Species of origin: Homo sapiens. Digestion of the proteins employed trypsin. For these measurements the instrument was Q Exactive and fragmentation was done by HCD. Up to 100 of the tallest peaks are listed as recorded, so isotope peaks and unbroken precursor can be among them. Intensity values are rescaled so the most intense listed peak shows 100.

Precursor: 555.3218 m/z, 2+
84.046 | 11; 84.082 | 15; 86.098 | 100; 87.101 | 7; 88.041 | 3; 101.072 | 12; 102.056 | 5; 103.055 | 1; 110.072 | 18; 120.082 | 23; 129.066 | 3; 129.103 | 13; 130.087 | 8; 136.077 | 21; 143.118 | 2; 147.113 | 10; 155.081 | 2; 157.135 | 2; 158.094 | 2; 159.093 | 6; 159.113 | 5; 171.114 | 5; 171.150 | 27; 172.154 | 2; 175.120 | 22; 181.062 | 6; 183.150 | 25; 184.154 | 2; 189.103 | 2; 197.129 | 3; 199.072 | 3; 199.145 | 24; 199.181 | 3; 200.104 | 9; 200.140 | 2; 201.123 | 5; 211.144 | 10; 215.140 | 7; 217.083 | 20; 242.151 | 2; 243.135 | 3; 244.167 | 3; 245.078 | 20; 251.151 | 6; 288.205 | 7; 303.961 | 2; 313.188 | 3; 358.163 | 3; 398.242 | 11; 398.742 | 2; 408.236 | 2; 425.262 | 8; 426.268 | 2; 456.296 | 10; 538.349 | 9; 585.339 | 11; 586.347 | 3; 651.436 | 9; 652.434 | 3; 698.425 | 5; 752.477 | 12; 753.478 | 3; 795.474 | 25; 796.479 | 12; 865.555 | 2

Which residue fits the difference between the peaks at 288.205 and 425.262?
The distance between the peaks is 137.057, which fits the residue mass of histidine (H), 137.059.

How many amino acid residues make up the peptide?
Its length is 9 residues.

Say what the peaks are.
175.12: y1; 288.21: y2; 425.26: y3; 538.35: y4; 651.44: y5; 752.48: y6; 245.08: b2; 358.16: b3; 158.09: y1-NH3; 408.24: y3-NH3; 88.04: a1; 217.08: a2; 197.13: int LT-H2O; 215.14: int LT; 243.14: int EL; 251.15: int LH; 84.05: imm(E-H2O); 86.10: imm(L/I); 102.06: imm(E); 110.07: imm(H); 87.10: imm(L/I) isotope; 426.27: y3 isotope; 652.43: y5 isotope; 753.48: y6 isotope

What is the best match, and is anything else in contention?
DELTLLHLR
Reliability: firm

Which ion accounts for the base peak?
Ion imm(L/I) is the peak at m/z 86.098: the immonium ion of leucine or isoleucine.